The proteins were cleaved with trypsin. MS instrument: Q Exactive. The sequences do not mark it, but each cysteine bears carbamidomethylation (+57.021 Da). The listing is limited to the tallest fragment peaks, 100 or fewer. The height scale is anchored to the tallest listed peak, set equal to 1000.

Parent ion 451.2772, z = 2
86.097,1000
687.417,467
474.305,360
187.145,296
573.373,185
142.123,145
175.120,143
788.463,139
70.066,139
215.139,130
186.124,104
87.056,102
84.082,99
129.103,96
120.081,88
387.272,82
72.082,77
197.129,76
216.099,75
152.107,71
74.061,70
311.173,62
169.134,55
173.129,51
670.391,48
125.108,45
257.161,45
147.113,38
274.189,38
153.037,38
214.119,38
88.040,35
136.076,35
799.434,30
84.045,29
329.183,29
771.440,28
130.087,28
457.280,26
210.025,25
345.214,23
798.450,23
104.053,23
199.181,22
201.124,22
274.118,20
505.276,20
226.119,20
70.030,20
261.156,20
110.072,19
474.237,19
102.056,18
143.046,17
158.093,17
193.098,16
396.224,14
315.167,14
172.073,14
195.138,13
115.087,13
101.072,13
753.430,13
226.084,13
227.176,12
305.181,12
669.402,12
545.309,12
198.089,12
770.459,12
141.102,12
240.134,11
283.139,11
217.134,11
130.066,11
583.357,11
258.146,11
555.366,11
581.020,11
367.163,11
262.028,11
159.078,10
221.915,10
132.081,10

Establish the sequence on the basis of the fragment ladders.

The precursor's neutral mass is 900.540 Da, given m/z 451.2772 and charge 2+.

Take water plus a proton (19.018) as the start and read the y series from the C-terminus:
y1 175.120: +156.102 = R
y2 274.189: +99.069 = V
y3 387.272: +113.083 = L/I
y4 474.305: +87.033 = S
y5 573.373: +99.068 = V
y6 687.417: +114.044 = N
y7 788.463: +101.046 = T
MH+ - last y ion: 113.08 = L/I

We read the b series from the N-terminus, starting from a proton (1.007):
b2 215.139: +214.132 = a gap, perhaps L/I + T
b3 329.183: +114.044 = N

We match the spectrum to LTNVSLVR, calculated mass 900.539 Da. The masses do not tell L from I, so that choice is not read from the ladders.

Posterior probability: 0.99
Ion assignments: 86.097 imm(L/I); 687.417 y6; 474.305 y4; 187.145 a2; 573.373 y5; 175.120 y1; 788.463 y7; 215.139 b2; 186.124 internal NV-CO; 87.056 imm(N); 387.272 y3; 72.082 imm(V); 197.129 b2-H2O; 216.099 internal TN; 74.061 imm(T); 311.173 b3-H2O; 173.129 internal SL-CO; 670.391 y6-NH3; 257.161 y2-NH3; 274.189 y2; 214.119 internal NV; 329.183 b3; 771.440 y7-NH3; 457.280 y4-NH3; 201.124 internal SL; 158.093 y1-NH3; 315.167 internal TNV; 669.402 y6-H2O; 198.089 internal TN-H2O; 770.459 y7-H2O; 555.366 y5-H2O